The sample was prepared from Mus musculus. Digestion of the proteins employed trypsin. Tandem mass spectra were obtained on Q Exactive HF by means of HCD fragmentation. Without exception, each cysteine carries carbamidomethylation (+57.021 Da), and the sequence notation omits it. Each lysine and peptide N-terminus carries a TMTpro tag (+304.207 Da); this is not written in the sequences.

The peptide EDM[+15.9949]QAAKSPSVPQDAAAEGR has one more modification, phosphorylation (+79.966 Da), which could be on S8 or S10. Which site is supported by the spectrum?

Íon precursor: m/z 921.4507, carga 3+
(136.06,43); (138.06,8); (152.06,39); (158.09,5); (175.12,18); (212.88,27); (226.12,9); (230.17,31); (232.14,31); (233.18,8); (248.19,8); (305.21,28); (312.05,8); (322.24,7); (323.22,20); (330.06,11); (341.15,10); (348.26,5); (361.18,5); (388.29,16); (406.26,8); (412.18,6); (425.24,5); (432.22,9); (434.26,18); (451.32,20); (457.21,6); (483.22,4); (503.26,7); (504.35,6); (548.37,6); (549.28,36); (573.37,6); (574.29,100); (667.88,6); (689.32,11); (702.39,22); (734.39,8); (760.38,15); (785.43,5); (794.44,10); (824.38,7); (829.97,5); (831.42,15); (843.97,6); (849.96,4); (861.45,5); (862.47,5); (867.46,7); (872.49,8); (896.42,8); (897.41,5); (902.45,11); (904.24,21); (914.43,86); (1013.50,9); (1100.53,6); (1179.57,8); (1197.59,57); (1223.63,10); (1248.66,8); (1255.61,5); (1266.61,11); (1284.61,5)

The modification is assigned to S8: EDM[+15.9949]QAAKS[+79.9663]PSVPQDAAAEGR. The assignment to S8 agrees with y11 at 1100.53 and y12 at 1197.59, while the assignment to S10 does not.

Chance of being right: 0.99
Labelled peaks:
y1 175.12
y2 232.14
y3 361.18
y4 432.22
y5 503.26
y6 574.29
y7 689.32
y9 914.43
y10 1013.50
y11 1100.53
y12 1197.59
b1 434.26
b2 549.28
b4 824.38
y1-NH3 158.09
y9-H2O 896.42
y9-NH3 897.41
y12-H2O 1179.57
y13-H3PO4 1266.61
y14-H3PO4++ 849.96
b4-CH4SO 760.38
b5-CH4SO 831.42
b6-CH4SO 902.45
b8-H3PO4++ 734.39
a1 406.26
internal-PQ 226.12
internal-PQD 341.15
internal-PQDA 412.18
internal-PQDAA 483.22
internal-AK 504.35
tag ion 305.21